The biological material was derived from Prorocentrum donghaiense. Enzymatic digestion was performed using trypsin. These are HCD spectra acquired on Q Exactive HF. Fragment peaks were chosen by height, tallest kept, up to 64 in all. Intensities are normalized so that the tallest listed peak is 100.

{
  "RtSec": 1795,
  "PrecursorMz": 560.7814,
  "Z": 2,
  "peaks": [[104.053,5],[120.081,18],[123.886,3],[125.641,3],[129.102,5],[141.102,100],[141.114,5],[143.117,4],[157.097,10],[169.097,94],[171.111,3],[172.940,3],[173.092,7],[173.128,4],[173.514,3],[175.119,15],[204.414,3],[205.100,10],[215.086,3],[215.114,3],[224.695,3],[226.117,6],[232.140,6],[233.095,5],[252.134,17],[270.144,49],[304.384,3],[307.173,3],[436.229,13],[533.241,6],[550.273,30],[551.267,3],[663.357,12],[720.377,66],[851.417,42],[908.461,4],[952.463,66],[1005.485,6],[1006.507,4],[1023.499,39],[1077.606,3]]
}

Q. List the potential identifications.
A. PATMGINGFGR, 0.99

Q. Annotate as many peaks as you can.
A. imm. M = 104.053, imm. F = 120.081, a2 = 141.102, int GI-CO = 143.117, b2 = 169.097, int GI = 171.111, int AT = 173.092, y1 = 175.119, int TM-CO = 205.100, int TM-H2O = 215.086, y2-NH3 = 215.114, y2 = 232.140, int TM = 233.095, b3-H2O = 252.134, b3 = 270.144, y4 = 436.229, y5-NH3 = 533.241, y5 = 550.273, y6 = 663.357, y7 = 720.377, y8 = 851.417, y9 = 952.463, y10-H2O = 1005.485, y10 = 1023.499

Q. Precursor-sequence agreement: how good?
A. Theory gives m/z 560.7820; the error is then -1.1 ppm.

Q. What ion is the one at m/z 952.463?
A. The ion at m/z 952.463 is y9, corresponding to the last 9 residues (TMGINGFGR), charge 1+.

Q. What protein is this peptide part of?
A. Glyceraldehyde-3-phosphate dehydrogenase (PCOR1329_LOCUS12557, A0ABN9QLT9, Prorocentrum cordatum), residues 2 to 12 (shared; other genes: 1).

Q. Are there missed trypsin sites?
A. It has none.